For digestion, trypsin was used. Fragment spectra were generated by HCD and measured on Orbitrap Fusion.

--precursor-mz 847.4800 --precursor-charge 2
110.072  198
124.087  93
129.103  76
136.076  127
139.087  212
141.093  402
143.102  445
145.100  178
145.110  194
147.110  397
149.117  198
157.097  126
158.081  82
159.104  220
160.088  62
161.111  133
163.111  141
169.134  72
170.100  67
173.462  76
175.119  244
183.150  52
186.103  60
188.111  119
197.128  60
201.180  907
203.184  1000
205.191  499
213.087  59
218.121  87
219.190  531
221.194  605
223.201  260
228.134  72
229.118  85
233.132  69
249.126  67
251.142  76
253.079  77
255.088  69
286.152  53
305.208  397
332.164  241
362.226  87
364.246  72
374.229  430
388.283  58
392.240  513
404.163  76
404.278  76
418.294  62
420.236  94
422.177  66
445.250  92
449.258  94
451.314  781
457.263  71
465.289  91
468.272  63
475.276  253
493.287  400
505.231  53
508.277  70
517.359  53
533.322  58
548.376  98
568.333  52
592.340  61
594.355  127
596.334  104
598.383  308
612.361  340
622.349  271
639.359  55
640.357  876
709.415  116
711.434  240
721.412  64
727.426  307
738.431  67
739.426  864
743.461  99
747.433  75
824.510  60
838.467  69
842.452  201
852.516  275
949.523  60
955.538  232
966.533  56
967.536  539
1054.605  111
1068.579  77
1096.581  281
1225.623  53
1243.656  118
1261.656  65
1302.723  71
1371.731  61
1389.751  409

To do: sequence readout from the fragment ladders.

Precursor m/z = 847.4800, charge = 2+, neutral mass = 1692.945 Da.

y series, C-terminal residue first, counted from water plus a proton (19.018):
y1 451.314: +432.296 = K(+304.21)
y2 598.383: +147.069 = F
y3 727.426: +129.043 = E
y4 842.452: +115.026 = D
y5 955.538: +113.086 = L/I
y6 1054.605: +99.067 = V
y8 1302.723: +248.118 = tentatively F + T, order unknown
From the end of the y ladder to the whole peptide (MH+): 391.23 = S with the terminal +304.21

Reading from the N-terminal end, the b series starts at a proton (1.007):
b1 392.240: +391.233 = S with the terminal +304.21
b2 493.287: +101.047 = T
b3 640.357: +147.070 = F
b4 739.426: +99.069 = V
b5 852.516: +113.090 = L/I
b6 967.536: +115.020 = D
b7 1096.581: +129.045 = E
b8 1243.656: +147.075 = F
Beyond the last b ion, up to the whole peptide (MH+, less water): 432.29 = K(+304.21)

So the match is (+304.21)-STFVLDEFK(+304.21), and its mass works out to 1692.955 Da. The steps do not tell L from I, so the letters chosen there are not shown by the ladders.

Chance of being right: 0.99
Fragment matches: 451.31 y1+, 598.38 y2+, 727.43 y3+, 842.45 y4+, 955.54 y5+, 1054.61 y6+, 1302.72 y8+, 392.24 b1+, 493.29 b2+, 640.36 b3+, 739.43 b4+, 852.52 b5+, 967.54 b6+, 1096.58 b7+, 1243.66 b8+, 709.42 y3-H2O+, 592.34 y7-H2O++, 475.28 b2-H2O+, 622.35 b3-H2O+, 721.41 b4-H2O+, 949.52 b6-H2O+, 1225.62 b8-H2O+, 364.25 a1+, 465.29 a2+, 612.36 a3+, 711.43 a4+, 824.51 a5+, 1068.58 a7+, 838.47 precursor-H2O++, 505.23 internal LDEF